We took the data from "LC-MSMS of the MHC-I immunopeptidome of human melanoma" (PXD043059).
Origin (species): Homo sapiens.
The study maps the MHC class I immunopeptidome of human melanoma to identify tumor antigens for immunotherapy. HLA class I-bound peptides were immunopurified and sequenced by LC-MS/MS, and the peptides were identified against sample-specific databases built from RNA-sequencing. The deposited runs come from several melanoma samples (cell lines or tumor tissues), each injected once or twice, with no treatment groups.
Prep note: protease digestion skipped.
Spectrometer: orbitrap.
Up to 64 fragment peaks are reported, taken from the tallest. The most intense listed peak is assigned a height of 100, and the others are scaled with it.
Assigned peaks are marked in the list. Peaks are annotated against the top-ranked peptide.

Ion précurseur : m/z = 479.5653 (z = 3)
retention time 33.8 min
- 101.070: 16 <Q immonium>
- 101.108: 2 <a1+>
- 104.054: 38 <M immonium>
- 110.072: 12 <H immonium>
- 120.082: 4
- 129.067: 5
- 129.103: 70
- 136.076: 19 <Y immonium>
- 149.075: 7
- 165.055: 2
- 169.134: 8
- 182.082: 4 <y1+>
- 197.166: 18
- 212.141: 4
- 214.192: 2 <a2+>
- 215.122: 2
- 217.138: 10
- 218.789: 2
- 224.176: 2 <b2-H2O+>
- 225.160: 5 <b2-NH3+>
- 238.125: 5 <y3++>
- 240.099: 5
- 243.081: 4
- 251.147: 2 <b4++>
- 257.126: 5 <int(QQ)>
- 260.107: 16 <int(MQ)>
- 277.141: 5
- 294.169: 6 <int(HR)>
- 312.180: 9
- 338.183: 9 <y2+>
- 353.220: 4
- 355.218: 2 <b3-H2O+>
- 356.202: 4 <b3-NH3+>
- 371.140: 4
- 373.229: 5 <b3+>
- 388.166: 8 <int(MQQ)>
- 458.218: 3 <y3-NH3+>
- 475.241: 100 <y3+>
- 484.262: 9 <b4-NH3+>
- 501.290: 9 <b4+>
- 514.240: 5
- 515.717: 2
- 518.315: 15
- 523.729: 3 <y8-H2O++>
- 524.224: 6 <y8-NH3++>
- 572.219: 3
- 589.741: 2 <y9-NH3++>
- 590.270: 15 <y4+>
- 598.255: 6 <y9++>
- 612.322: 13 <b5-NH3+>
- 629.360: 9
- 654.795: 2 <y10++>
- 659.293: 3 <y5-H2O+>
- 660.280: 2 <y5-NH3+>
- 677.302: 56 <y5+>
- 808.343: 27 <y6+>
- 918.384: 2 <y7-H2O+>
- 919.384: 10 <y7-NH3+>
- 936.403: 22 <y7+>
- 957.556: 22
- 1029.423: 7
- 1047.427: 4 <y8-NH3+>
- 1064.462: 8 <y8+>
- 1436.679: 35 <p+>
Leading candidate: KIMQQMSDHRY
Match probability: 99%
Elemental formula: C60H97N19O18S2 | Precursor mass error: +2.8 ppm | Cleavages seen: 10 of 10 | From protein: N(G),N(G)-dimethylarginine dimethylaminohydrolase 1 (DDAH1, O94760) | Organism: Homo sapiens